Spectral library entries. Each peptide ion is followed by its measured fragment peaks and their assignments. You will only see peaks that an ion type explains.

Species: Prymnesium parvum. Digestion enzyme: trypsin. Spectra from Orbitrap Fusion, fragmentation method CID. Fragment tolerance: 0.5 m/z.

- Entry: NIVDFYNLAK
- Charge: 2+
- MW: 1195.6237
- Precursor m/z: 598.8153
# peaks
    200.15 | 331 "a2"
    218.16 | 17 "y2"
    228.12 | 315 "b2"
    310.23 | 14 "b3-NH3"
    327.24 | 188 "b3"
    331.31 | 13 "y3"
    442.28 | 30 "b4"
    445.30 | 50 "y4"
    446.28 | 16 "y4 iso1"
    589.26 | 31 "b5"
    589.81 | 26 "precursor-H2O^2"
    608.36 | 64 "y5"
    609.36 | 19 "y5 iso1"
    752.45 | 27 "b6"
    755.47 | 61 "y6"
    756.46 | 25 "y6 iso1"
    870.47 | 377 "y7"
    871.44 | 162 "y7 iso1"
    969.61 | 1000 "y8"
    970.53 | 465 "y8 iso1"
    979.58 | 22 "b8"
    1050.56 | 22 "b9"
    1051.39 | 12 "b9 iso1"
//
Chance of being right: 0.99